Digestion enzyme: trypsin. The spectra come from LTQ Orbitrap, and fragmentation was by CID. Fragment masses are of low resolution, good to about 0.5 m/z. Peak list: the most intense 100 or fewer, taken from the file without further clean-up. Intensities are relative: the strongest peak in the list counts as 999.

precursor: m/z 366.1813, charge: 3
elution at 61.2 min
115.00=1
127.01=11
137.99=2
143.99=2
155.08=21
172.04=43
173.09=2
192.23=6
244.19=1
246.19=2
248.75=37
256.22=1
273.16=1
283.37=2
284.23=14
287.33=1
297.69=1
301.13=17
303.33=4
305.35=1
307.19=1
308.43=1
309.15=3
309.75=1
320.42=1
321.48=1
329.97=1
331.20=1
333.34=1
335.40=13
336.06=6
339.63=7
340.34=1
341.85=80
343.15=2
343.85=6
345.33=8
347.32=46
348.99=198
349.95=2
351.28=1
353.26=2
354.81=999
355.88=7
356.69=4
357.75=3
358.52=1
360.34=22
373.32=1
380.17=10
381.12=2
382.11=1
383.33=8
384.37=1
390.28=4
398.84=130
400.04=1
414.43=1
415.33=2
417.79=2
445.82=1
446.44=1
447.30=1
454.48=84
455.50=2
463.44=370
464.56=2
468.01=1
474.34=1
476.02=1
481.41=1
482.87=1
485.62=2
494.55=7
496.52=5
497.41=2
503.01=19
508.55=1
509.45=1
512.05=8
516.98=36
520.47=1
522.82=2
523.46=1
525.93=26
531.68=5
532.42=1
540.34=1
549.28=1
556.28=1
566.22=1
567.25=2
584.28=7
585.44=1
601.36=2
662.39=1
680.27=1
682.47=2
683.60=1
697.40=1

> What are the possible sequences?
1. GNENWLHAR: confident, 99%

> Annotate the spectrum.
y7++: 463.44
b6-H2O++: 348.99
y6++: 398.84
y7-H2O++: 454.48
y5++: 341.85
y8+++: 347.32
b2: 172.04
y4++: 248.75
prec-H2O+++: 360.34
b2-NH3: 155.08

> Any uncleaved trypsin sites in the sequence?
None present.

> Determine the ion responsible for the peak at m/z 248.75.
At m/z 248.75 the ion is y4++, which denotes the last 4 residues (LHAR), charge 2+.

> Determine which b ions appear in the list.
b2.